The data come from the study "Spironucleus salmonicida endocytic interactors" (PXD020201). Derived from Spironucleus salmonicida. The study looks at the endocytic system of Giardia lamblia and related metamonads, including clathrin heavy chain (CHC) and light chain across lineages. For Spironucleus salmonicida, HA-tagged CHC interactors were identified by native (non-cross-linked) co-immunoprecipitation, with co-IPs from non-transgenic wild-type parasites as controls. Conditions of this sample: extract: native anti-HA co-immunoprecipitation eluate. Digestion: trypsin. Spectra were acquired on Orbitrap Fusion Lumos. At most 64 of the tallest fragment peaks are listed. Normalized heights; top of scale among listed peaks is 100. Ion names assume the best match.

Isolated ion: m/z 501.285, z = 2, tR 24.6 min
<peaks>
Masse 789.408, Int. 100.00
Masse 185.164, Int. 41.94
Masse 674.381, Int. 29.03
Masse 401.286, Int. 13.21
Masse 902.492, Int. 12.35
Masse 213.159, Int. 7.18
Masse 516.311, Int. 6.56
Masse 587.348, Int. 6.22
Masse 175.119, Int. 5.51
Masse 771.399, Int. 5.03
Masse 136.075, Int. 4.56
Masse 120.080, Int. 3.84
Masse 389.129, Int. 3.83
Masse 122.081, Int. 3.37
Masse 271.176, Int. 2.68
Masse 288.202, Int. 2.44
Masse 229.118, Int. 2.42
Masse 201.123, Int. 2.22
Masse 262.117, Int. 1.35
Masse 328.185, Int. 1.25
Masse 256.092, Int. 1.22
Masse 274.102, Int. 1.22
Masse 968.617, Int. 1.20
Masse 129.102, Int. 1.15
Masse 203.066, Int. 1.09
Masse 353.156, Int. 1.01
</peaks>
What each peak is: 175.12 (y1 +R), 288.20 (y2 +L), 401.29 (y3 +I), 516.31 (y4 +D), 587.35 (y5 +A), 674.38 (y6 +S), 789.41 (y7 +D), 902.49 (y8 +I), 213.16 (b2 +VI), 328.19 (b3 +D), 271.18 (y2-NH3), 771.40 (y7-H2O), 185.16 (a2), 201.12 (internal ID-CO), 203.07 (internal DS), 229.12 (internal ID), 256.09 (internal DSA-H2O), 274.10 (internal DSA), 389.13 (internal DSAD)
Peptide: VIDSADILR (prob. 0.99)
Formula: C43H76N12O15
Theoretical neutral mass: 1000.5553 Da
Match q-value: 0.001
Protein: Fructokinase (SS50377_15261, V6LM84)
Protein positions: 160-168
Residues the ladder does not order: none